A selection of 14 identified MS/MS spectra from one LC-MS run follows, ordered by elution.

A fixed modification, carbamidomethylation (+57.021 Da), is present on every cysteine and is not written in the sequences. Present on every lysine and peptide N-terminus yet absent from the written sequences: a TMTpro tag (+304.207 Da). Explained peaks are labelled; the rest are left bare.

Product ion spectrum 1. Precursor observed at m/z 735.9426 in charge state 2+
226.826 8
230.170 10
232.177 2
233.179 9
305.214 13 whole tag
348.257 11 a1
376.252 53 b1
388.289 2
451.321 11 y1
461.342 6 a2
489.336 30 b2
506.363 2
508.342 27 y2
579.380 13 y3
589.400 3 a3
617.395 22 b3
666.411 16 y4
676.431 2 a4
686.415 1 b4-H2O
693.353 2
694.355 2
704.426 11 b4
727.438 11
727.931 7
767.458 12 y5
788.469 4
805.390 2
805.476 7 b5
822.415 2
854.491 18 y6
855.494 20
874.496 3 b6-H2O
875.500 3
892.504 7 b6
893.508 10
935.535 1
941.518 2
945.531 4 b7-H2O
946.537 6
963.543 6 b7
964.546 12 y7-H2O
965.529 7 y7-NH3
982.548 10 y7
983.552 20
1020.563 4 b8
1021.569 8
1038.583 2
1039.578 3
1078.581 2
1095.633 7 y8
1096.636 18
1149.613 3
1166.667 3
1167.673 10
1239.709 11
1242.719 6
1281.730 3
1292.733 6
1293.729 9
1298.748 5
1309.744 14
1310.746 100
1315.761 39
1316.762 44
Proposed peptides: {"AIQSTSAGK": 0.99}

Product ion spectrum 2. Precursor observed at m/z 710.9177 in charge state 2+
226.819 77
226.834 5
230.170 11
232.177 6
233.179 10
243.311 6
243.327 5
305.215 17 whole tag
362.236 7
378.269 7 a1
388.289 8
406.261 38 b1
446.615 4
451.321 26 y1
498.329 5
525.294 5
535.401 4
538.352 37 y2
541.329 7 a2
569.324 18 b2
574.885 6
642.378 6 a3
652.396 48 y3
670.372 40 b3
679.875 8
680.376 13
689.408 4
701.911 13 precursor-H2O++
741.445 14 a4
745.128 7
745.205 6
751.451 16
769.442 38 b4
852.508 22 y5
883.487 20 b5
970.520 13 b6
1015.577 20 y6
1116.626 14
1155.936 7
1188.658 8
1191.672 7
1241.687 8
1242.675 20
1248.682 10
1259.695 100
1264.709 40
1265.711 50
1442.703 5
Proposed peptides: {"TYTVNSK": 0.99}

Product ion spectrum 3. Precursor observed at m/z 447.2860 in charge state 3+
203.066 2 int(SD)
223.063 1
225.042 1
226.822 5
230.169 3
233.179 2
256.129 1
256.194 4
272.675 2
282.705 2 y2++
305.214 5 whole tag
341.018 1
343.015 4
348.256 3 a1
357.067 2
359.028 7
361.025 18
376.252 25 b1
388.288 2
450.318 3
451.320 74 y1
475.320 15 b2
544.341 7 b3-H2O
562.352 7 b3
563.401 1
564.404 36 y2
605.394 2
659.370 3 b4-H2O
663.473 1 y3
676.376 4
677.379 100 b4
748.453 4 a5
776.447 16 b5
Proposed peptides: {"AVSDVLK": 0.99}

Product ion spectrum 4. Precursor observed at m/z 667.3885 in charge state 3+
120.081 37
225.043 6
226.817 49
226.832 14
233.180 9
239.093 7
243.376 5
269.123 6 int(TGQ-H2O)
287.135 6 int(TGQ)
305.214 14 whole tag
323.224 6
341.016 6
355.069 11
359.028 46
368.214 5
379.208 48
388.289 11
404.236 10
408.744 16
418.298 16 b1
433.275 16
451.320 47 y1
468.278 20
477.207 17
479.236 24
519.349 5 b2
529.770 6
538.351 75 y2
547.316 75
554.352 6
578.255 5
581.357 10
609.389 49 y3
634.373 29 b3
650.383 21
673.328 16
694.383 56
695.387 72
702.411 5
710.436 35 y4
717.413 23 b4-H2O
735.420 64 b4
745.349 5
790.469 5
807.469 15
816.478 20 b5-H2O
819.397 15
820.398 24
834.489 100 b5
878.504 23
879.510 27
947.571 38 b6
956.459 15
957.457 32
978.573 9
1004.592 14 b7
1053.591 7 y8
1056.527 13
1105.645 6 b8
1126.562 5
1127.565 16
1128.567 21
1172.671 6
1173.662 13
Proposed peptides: {"ITDTVIGTGQTASK": 0.99}

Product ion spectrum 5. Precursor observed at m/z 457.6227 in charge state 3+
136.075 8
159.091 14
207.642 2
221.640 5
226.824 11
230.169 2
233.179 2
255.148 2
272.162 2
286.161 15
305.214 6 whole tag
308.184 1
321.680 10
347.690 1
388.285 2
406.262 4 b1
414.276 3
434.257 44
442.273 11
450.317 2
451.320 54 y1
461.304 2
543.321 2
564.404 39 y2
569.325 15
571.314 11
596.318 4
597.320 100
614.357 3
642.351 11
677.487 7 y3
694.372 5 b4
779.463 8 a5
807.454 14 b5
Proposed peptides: {"TNSSIIK": 0.95}

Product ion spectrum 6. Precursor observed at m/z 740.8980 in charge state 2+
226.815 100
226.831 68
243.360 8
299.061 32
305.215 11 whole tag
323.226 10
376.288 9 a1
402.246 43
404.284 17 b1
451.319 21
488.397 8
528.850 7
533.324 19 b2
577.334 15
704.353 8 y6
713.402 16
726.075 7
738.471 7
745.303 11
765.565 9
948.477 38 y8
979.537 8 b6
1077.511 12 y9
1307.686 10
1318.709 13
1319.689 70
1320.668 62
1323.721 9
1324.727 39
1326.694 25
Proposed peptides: {"VEPFAMVNNR": 0.90}

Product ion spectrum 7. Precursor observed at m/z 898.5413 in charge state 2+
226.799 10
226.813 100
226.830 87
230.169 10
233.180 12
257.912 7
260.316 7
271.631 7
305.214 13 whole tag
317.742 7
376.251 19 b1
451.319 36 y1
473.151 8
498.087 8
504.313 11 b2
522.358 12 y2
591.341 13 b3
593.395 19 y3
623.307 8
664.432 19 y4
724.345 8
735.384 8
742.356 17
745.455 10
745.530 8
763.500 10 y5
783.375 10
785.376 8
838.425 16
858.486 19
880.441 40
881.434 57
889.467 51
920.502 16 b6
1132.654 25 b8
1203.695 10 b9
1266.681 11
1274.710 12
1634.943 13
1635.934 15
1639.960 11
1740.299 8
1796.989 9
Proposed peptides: {"AQSVETIVAAAK": 0.99}

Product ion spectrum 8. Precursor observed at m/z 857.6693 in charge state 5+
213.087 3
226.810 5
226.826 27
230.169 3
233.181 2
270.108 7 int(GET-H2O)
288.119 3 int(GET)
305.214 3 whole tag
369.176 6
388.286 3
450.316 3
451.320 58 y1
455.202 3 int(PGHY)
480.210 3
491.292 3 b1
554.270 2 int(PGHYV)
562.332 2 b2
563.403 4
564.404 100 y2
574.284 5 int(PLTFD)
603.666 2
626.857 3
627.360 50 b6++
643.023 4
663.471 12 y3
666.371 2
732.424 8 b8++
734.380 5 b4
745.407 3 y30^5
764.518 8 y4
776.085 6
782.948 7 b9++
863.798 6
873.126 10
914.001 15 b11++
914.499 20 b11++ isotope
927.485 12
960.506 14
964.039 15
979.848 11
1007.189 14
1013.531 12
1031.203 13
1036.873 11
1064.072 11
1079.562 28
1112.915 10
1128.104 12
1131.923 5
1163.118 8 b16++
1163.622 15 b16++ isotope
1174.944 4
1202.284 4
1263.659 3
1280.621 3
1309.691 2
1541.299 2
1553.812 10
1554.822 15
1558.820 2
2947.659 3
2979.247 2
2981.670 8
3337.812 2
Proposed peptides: {"WAGDSKPLTFDVAEQAPGHYVGTAQVGETVIK": 0.90}

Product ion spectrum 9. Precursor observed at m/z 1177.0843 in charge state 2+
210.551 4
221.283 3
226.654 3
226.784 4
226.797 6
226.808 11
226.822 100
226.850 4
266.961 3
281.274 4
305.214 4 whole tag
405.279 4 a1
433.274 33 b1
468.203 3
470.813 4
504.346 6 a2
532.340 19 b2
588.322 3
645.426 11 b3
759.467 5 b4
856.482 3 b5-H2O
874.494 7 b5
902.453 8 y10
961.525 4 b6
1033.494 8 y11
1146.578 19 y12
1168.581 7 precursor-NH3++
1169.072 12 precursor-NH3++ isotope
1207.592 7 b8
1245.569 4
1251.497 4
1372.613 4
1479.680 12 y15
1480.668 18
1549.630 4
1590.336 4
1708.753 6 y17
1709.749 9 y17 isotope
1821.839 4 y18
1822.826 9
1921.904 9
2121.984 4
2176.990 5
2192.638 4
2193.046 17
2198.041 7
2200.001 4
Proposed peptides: {"QVINDSMDIMGGAGISMGPR": 0.90}

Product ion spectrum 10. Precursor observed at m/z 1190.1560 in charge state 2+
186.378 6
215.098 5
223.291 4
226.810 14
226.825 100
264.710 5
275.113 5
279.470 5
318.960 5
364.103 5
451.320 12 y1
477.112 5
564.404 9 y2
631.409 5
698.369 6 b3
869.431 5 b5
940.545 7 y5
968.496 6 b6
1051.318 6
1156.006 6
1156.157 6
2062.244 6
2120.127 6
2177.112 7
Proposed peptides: {"TYEGNVSITAVNFDLK": 0.90}

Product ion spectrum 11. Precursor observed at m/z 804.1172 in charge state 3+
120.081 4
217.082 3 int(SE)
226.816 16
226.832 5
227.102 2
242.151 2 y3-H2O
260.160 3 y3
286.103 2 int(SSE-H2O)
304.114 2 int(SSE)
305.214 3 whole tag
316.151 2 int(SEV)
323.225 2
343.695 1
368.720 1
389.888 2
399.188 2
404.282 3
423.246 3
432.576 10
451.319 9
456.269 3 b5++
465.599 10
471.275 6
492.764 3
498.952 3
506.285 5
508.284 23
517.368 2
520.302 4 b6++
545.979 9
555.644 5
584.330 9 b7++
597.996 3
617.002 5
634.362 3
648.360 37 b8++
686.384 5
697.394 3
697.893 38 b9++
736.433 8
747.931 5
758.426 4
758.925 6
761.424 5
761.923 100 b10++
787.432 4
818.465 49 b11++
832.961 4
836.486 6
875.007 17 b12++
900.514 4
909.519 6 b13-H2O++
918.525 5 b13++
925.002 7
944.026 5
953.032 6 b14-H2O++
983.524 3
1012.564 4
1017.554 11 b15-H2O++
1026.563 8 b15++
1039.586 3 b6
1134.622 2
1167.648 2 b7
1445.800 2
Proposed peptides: {"RAHELQQQVQILSSEVLGA": 0.99}

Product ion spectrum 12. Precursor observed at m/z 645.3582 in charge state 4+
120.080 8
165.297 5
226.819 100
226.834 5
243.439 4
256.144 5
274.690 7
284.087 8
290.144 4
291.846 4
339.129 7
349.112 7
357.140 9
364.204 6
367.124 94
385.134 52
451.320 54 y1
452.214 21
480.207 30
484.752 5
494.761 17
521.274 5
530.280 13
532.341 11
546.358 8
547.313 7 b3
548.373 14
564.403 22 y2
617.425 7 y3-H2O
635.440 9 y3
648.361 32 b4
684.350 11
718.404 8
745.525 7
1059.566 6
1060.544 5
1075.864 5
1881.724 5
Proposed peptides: {"QGGTPWGALVQAGSEAEALK": 0.90}

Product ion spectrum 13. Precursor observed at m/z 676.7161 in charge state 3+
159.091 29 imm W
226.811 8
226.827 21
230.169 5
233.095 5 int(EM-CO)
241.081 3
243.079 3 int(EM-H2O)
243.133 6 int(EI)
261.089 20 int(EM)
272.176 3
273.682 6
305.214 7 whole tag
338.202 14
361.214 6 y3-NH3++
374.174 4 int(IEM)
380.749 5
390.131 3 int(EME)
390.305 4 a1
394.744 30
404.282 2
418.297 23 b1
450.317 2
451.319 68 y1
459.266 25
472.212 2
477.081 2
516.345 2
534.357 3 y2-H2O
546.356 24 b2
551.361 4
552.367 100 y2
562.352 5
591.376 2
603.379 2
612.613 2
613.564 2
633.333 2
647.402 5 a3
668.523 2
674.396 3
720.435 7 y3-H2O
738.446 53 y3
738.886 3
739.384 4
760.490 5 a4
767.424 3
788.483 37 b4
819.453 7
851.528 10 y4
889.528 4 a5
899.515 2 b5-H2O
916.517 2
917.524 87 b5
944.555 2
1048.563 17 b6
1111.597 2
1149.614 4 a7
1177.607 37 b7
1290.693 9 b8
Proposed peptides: {"IQEIEMELWTK": 0.99}

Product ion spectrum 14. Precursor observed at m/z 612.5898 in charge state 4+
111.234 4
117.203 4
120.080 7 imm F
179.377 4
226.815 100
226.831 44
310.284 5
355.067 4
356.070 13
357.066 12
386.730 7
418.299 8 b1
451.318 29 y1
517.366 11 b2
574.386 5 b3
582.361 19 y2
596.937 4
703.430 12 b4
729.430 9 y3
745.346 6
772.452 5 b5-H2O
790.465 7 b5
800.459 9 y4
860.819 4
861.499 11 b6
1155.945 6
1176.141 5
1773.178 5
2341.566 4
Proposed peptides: {"LVGESALSDLTQEAFMK": 0.99}

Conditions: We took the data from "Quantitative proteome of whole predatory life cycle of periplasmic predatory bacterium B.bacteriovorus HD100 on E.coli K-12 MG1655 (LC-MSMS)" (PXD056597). Derived from Bdellovibrio bacteriovorus HD100. The study measures the proteome of the predatory bacterium Bdellovibrio bacteriovorus HD100 across its whole predatory life cycle on Escherichia coli K-12 MG1655 prey, sampling from 15 min to 7 h after mixing, plus attack-phase predator and prey-only controls. Each biological replicate (five in total) was TMTpro 18-plex labelled with a pooled reference, then fractionated at high pH before LC-MS/MS. Recorded for this sample: strain: HD100 and K-12 MG1655; material: cell pellet; genotype: wild type; medium: Ca/HEPES buffer. The proteins had been digested by trypsin. Spectrometer: Orbitrap Fusion Lumos.